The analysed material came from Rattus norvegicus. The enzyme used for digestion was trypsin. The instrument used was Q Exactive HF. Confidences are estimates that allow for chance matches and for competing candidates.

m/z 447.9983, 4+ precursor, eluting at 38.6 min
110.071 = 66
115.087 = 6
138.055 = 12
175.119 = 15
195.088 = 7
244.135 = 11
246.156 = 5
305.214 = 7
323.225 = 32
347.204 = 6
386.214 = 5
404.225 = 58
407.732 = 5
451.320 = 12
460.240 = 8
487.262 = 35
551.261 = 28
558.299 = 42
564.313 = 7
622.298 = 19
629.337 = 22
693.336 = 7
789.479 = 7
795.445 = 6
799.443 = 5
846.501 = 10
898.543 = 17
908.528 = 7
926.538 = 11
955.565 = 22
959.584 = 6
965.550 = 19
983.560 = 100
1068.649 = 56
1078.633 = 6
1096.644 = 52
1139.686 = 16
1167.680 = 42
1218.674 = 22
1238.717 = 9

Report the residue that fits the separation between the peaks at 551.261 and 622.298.
With a residue mass of 71.037, alanine (A) matches the gap of 71.037.

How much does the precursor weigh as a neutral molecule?
The expression (m/z − 1.00728) × 4 evaluates to 1787.964 Da.

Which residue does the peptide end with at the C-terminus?
Arginine, symbol R.

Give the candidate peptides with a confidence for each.
(+304.21)-HGGSLGLGLAAM(+15.99)GTAR - 99%

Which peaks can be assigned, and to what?
110.071 immonium H; 175.119 y(1); 246.156 y(2); 305.214 tag ion; 347.204 y(3); 386.214 y(4)-H2O; 404.225 y(4); 487.262 y(5)-CH4SO; 551.261 y(5); 558.299 y(6)-CH4SO; 622.298 y(6); 629.337 y(7)-CH4SO; 693.336 y(7); 795.445 b(6)-H2O; 799.443 y(9)-CH4SO; 898.543 a(7); 908.528 b(7)-H2O; 926.538 b(7); 955.565 a(8); 965.550 b(8)-H2O; 983.560 b(8); 1068.649 a(9); 1078.633 b(9)-H2O; 1096.644 b(9); 1139.686 a(10); 1167.680 b(10); 1238.717 b(11)

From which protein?
26S proteasome non-ATPase regulatory subunit 1 (Psmd1, O88761), residues 475 to 490.